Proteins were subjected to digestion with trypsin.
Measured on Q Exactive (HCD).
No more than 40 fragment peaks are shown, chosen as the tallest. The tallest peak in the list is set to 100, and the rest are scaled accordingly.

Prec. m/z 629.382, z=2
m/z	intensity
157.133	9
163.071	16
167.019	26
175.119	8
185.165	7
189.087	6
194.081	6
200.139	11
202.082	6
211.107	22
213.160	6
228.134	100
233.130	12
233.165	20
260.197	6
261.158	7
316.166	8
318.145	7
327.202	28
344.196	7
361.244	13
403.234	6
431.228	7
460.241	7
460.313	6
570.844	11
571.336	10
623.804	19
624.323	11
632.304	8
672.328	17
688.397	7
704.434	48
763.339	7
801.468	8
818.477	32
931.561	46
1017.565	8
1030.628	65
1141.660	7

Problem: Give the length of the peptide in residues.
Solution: Its length is 11 residues.

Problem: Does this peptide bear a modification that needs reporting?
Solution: Nope.

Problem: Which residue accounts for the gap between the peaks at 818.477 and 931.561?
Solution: Delta = 113.084; match: leucine or isoleucine (L/I) (residue mass 113.084).

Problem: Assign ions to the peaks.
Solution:
185.165: internal-VL-CO
200.139: a2
211.107: b2-NH3
213.160: internal-VL
228.134: b2
260.197: y2
327.202: b3
344.196: internal-PFV
361.244: y3
460.313: y4
570.844: y10-H2O²⁺
571.336: y10-NH3²⁺
704.434: y6
818.477: y7
931.561: y8
1030.628: y9
1141.660: y10-NH3

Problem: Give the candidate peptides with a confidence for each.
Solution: VQVLNPFVTLK [high, 99%]